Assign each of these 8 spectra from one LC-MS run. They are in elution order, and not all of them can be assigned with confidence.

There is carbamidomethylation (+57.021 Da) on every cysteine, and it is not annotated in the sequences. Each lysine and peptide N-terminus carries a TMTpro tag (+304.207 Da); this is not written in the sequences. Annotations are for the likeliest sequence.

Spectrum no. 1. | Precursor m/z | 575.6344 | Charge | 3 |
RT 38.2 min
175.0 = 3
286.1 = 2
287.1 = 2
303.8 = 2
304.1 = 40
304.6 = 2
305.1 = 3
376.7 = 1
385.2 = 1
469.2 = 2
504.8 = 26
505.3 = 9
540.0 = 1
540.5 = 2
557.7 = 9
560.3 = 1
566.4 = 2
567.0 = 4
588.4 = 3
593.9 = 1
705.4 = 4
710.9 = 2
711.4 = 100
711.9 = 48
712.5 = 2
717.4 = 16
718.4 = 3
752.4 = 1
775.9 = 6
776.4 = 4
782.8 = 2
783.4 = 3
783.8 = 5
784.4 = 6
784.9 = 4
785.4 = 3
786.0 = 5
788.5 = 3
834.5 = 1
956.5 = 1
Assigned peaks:
  175.0 y1+
  304.1 y2+
  469.2 y8++
  504.8 y9++
  588.4 b3+
  717.4 b4+
  788.5 b5+
  956.5 b7+
  711.4 b11++
  775.9 b12++
  287.1 y2-NH3+
  567.0 b9-H2O++
  718.4 b4+ M+1
Candidates, best first:
1. GPEEAPAPPRDER (confidence 99%)
Monoisotopic mass: 1723.8814 Da; Precursor error: -0.0 ppm; Intensity explained: 62%; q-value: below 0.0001; Observed mass: 1723.881 Da; Order not fixed by the main ion series: G1-E3, P6-A7, P8-D11

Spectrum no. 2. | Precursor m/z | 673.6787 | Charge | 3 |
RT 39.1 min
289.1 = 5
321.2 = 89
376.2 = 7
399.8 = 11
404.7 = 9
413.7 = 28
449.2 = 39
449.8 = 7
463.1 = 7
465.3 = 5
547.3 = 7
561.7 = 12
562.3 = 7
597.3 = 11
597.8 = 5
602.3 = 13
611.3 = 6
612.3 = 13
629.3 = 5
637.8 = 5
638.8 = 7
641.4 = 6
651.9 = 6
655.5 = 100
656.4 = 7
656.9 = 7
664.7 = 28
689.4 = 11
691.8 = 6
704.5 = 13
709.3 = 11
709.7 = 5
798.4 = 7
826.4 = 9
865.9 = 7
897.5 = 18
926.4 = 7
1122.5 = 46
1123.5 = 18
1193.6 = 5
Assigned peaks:
  289.1 y2+
  612.3 y5+
  798.4 y7+
  399.8 y7++
  926.4 y8+
  1122.5 y10+
  561.7 y10++
  1193.6 y11+
  597.3 y11++
  709.3 y13++
  376.2 b1+
  602.3 b3+
  689.4 b4+
  826.4 b5+
  413.7 b5++
  897.5 b6+
  449.2 b6++
  547.3 b8++
  611.3 b9++
  704.5 b11++
  865.9 b14++
  656.9 y12-H2O++
  1123.5 y10+ M+1
Candidates, best first:
1. APESHAPVQEGPPENR (confidence 99%)
Monoisotopic mass: 2018.0142 Da; Precursor error: +0.0 ppm; Intensity explained: 51%; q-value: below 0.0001; Protein: Xanthine dehydrogenase iron-sulfur subunit (KY5_3099c, A0A291Q9E3); Protein's organism: Streptomyces formicae; Observed mass: 2018.014 Da; Order not fixed by the main ion series: P2-E3, P7-V8, E10-G11, P12-E14, N15-R16

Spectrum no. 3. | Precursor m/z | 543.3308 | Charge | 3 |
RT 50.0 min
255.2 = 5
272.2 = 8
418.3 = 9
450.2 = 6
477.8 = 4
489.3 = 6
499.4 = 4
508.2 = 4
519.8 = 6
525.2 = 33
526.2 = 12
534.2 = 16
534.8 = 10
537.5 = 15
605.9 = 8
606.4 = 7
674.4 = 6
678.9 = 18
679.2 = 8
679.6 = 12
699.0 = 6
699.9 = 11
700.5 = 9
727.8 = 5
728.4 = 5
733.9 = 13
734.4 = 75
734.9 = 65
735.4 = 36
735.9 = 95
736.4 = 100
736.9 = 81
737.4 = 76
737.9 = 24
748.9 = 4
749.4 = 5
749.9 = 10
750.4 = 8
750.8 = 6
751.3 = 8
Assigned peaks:
  272.2 y2+
  477.8 y5++
  605.9 y8++
  418.3 b1+
  489.3 b2+
  674.4 b4+
  678.9 b7++
  255.2 y2-NH3+
  537.5 precursor-H2O+++
Candidates, best first:
1. IAGQYSKPR (confidence 90%)
Monoisotopic mass: 1626.9703 Da; Precursor error: +0.2 ppm; Intensity explained: 9%; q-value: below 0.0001; Observed mass: 1626.971 Da; Order not fixed by the main ion series: G3-Q4, Y5-K7, P8-R9

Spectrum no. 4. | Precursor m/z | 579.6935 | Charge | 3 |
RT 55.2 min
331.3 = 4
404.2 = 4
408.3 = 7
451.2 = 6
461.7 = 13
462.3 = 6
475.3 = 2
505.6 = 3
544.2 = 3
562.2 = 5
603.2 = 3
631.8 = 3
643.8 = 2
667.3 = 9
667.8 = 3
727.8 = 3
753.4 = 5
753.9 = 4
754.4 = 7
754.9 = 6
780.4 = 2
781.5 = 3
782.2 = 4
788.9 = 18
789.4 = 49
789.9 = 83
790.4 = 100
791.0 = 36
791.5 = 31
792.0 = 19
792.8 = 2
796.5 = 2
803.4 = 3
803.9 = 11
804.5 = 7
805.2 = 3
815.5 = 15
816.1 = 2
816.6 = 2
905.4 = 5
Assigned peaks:
  451.2 y1+
  815.5 y5+
  408.3 y5++
  631.8 y8++
  667.3 y9++
  404.2 b1+
  475.3 b2+
  603.2 b3+
  461.7 b5++
  643.8 b9++
Candidates, best first:
1. VAQYRPGPLK (confidence 90%)
Monoisotopic mass: 1736.0594 Da; Precursor error: -0.4 ppm; Intensity explained: 13%; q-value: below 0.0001; Protein: VCBS repeat-containing protein (KY5_8032c, A0A291QMH7); Protein's organism: Streptomyces formicae; Observed mass: 1736.059 Da; Order not fixed by the main ion series: Y4-R5, P6-L9

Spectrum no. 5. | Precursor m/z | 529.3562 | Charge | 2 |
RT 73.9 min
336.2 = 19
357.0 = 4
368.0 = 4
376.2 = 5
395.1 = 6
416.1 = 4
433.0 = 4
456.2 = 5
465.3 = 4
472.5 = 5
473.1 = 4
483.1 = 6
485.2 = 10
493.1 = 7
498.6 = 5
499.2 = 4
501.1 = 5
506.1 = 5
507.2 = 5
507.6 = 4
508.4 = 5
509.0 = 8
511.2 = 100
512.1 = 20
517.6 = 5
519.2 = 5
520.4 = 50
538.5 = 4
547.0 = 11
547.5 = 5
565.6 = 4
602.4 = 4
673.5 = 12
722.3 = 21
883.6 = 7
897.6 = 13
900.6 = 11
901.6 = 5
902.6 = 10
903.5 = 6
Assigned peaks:
  456.2 y4+
  376.2 b1+
  602.4 b3+
  673.5 b4+
  883.6 b6+
  520.4 precursor-H2O++
Candidates, best first:
1. AILAPLR (confidence 60%)
2. ALLAPIR (confidence 30%)
Observed mass: 1056.698 Da

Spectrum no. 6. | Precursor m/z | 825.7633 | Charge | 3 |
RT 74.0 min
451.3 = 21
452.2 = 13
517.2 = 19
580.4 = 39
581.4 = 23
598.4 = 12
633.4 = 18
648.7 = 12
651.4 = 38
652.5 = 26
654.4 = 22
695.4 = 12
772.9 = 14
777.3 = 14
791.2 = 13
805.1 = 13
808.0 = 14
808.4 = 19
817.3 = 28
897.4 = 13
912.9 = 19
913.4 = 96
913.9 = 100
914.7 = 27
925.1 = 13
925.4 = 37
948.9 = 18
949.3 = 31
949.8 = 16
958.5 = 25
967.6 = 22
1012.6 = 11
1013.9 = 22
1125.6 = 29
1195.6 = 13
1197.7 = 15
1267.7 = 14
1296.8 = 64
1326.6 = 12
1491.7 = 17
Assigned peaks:
  451.3 y1+
  580.4 y2+
  651.4 y3+
  654.4 b3+
  1195.6 b8+
  598.4 b8++
  913.4 b14++
  948.9 b15++
  633.4 y3-H2O+
Candidates, best first:
1. VSYEIDLAEGEDQAAEK (confidence 90%)
Monoisotopic mass: 2474.2674 Da; Precursor error: +0.3 ppm; Intensity explained: 28%; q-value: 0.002; Protein: Conserved OsmC-like protein (KY5_0680c, A0A291Q2G6); Protein's organism: Streptomyces formicae; Observed mass: 2474.268 Da; Order not fixed by the main ion series: V1-Y3, E4-A8, E9-A14

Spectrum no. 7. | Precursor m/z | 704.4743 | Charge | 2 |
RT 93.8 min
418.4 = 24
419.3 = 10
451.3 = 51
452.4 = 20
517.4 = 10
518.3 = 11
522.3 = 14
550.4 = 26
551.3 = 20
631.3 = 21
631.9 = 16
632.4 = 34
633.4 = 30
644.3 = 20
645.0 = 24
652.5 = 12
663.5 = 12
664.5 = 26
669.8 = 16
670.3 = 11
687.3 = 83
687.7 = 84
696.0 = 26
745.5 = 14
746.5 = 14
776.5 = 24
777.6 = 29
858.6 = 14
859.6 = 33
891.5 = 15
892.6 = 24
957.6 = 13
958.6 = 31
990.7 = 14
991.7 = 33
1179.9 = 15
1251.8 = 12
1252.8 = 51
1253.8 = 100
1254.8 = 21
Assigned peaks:
  451.3 y1+
  550.4 y2+
  663.5 y3+
  776.5 y4+
  891.5 y5+
  990.7 y6+
  418.4 b1+
  517.4 b2+
  632.4 b3+
  745.5 b4+
  858.6 b5+
  957.6 b6+
  452.4 y1+ M+1
Candidates, best first:
1. LVDLIVK (confidence 99%)
Monoisotopic mass: 1406.9358 Da; Precursor error: -1.2 ppm; Intensity explained: 26%; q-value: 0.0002; Protein: Antibiotic biosynthesis monooxygenase domain protein (KY5_6673, A0A291QJ06); Protein's organism: Streptomyces formicae; Observed mass: 1406.934 Da; Order not fixed by the main ion series: none

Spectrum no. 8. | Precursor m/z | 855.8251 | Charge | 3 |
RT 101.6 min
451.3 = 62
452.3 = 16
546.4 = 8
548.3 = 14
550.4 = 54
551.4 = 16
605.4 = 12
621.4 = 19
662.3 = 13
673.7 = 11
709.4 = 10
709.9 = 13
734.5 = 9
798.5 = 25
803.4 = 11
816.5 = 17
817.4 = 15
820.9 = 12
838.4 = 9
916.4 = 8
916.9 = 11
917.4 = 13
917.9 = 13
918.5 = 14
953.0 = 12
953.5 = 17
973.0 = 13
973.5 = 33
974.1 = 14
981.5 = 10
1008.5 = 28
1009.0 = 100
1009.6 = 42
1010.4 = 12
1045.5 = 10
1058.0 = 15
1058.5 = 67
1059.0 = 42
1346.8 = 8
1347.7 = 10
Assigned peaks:
  451.3 y1+
  550.4 y2+
  621.4 y3+
  734.5 y4+
  803.4 y13++
  816.5 b5+
  1346.8 b11+
  709.9 b12++
  916.9 b16++
  973.5 b17++
  1009.0 b18++
  1058.5 b19++
  798.5 b5-H2O+
  452.3 y1+ M+1
  551.4 y2+ M+1
Candidates, best first:
1. LDVAIGSTADVAADLDLAVK (confidence 90%)
Monoisotopic mass: 2564.4558 Da; Precursor error: -0.9 ppm; Intensity explained: 55%; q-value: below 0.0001; Protein: Outer membrane stress sensor protease DegS (KY5_2774, A0A291Q840); Protein's organism: Streptomyces formicae; Observed mass: 2564.453 Da; Order not fixed by the main ion series: L1-I5, G6-S7, T8-V11, A13-D16

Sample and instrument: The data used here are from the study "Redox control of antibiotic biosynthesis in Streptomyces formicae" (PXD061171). This one is from Streptomyces formicae. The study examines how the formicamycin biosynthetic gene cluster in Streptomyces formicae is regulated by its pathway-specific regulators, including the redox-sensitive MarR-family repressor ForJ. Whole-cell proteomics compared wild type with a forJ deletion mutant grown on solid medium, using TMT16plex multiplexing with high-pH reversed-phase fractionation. Sample conditions: material: whole-cell biomass; medium: SFM agar; time: 5 days growth. The digesting enzyme was trypsin. Fragment spectra were generated by CID and measured on Orbitrap Eclipse. Expect fragment mass errors of up to 0.5 m/z.